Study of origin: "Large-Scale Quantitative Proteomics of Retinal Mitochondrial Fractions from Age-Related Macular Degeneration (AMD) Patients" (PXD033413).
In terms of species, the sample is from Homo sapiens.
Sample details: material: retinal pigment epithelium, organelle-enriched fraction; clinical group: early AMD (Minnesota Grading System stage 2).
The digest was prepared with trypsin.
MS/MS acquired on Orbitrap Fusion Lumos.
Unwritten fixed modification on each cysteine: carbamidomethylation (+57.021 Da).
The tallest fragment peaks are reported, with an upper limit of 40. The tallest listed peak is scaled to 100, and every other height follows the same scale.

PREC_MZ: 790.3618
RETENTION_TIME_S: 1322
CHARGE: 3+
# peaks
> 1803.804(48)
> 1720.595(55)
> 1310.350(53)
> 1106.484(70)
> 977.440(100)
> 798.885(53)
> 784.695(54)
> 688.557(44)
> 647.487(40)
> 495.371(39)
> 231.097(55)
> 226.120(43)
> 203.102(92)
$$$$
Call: TEEGNNKPQKHESTSSYNYR
Confidence in the match: 60%
Fragment annotation: 977.440: y8, 1106.484: y9, 798.885: y13++, 231.097: b2, 203.102: a2, 784.695: p-NH3+++, 226.120: internal PQ